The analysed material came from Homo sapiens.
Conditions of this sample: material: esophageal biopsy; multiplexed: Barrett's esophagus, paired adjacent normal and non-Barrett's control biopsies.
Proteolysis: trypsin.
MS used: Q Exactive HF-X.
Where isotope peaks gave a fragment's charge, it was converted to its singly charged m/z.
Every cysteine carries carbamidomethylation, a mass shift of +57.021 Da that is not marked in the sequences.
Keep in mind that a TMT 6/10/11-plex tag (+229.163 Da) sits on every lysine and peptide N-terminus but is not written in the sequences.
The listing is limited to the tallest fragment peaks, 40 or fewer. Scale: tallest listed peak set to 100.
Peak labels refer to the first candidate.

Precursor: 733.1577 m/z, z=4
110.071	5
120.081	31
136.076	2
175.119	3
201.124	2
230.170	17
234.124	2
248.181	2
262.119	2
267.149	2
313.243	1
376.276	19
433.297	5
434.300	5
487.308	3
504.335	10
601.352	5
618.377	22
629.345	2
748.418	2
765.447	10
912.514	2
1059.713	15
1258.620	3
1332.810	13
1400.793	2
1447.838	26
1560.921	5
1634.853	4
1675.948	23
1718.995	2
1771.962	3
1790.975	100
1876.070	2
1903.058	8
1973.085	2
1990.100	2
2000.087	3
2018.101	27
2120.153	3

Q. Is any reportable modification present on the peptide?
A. The answer is no.

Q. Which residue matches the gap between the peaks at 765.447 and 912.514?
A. With a residue mass of 147.068, phenylalanine (F) matches the gap of 147.067.

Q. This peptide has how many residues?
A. 17 residues.

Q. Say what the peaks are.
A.
376.276 y1 +K
504.335 y2 +Q
618.377 y3 +N
765.447 y4 +F
912.514 y5 +F
1059.713 b3 +KKD
1332.810 b6 +ASD
1447.838 b7 +D
1560.921 b8 +L
1675.948 b9 +D
1790.975 b10 +D
2018.101 b12 +LN
487.308 y2-NH3
601.352 y3-NH3
748.418 y4-NH3
2000.087 b12-H2O
1990.100 a12
234.124 internal NF-CO
262.119 internal NF
120.081 imm(F)
230.170 tag ion

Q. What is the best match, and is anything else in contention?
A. KKDASDDLDDLNFFNQK, probability 99%

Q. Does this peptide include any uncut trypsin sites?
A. The count is 2, after K1 and K2.

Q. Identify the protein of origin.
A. Eukaryotic translation initiation factor 2 subunit 2 (EIF2S2, P20042), residues 63 to 79.

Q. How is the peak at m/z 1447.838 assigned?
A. Ion: b7. m/z: 1447.838. Corresponds to the first 7 residues (KKDASDD), charge 1+.